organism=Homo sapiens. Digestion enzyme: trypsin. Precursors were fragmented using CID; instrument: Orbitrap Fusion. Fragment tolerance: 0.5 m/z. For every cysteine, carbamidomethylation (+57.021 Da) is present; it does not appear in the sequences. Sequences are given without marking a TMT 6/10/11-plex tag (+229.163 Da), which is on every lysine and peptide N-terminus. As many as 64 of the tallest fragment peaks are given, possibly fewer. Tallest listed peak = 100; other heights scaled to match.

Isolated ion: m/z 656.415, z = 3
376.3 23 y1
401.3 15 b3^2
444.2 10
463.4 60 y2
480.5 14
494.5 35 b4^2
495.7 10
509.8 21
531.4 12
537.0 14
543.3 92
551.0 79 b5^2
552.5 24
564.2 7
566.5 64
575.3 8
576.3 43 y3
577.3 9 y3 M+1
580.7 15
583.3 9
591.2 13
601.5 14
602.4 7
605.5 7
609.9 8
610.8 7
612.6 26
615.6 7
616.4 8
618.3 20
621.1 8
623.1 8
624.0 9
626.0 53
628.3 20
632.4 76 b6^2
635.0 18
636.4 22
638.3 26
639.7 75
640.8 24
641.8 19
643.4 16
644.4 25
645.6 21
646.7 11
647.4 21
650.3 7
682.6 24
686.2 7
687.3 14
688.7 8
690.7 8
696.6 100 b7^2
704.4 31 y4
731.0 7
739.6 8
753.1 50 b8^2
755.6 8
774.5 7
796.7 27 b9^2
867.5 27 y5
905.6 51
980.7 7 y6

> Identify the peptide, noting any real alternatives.
KLTWLYQLSK, very high, 99%